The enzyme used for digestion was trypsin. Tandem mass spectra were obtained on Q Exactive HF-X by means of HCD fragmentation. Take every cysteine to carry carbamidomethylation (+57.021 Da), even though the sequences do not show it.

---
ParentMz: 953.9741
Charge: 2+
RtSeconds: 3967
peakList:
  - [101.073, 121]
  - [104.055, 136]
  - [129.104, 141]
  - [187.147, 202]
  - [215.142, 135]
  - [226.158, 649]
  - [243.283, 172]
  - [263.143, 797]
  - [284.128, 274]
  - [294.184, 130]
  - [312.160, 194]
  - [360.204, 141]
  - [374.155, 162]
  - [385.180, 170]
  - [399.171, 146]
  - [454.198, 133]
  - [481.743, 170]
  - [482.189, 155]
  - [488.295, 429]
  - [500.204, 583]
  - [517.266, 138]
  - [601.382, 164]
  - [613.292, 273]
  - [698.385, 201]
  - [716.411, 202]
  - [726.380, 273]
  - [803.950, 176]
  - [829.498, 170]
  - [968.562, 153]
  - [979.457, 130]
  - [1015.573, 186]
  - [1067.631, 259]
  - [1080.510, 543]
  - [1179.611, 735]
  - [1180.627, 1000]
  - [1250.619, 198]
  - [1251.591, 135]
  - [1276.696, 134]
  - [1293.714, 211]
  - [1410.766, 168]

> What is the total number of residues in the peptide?
Length: 15 residues.

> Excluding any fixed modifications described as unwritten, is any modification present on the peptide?
No modification to report.

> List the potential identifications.
MNQQENFWLDLPKPF
Confidence: very high
Runners-up: -

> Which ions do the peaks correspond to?
263.143 → y2
488.295 → y4
716.411 → y6
1015.573 → y8
829.498 → y7
601.382 → y5
374.155 → b3
104.055 → M immonium
1276.696 → y10
101.073 → Q immonium

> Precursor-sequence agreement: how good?
The deviation from the calculated m/z of 953.9615 is +13.3 ppm.